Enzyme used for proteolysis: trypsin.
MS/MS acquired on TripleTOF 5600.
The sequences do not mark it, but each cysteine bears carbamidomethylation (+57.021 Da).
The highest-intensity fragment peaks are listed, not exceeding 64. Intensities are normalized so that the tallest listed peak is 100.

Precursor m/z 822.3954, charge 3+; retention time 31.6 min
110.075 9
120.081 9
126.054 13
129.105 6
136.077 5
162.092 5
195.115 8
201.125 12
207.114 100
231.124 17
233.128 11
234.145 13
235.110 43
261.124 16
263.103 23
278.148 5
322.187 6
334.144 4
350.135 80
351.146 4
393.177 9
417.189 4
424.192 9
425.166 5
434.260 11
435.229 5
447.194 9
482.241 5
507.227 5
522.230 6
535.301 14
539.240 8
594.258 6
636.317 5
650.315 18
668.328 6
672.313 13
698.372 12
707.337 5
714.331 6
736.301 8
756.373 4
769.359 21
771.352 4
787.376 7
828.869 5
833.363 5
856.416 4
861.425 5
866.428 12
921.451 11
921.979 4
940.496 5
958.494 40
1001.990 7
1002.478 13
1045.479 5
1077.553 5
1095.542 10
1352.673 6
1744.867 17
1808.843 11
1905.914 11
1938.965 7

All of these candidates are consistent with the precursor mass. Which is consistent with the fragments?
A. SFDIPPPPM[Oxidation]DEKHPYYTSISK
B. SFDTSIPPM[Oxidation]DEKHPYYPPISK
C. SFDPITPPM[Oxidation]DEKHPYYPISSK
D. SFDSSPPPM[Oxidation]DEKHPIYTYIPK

A
b and y ions matched: 14 for A, 3 for B, 7 for C and 3 for D.

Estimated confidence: 0.99
Annotation: 120.08 immonium F | 136.08 immonium Y | 195.12 int. PP | 201.13 int. SI | 207.11 a2 | 233.13 int. PY-CO | 234.15 y2 | 235.11 b2 | 261.12 int. PY | 263.10 int. FD | 350.14 b3 | 434.26 y4 | 535.30 y5 | 668.33 y11-NH3++ | 698.37 y6 | 856.42 y14++ | 861.43 y7 | 958.49 y8 | 1001.99 y17++ | 1077.55 y9-H2O | 1095.54 y9 | 1352.67 y11 | 1808.84 y15 | 1905.91 y16 | 1938.97 y17-CH4SO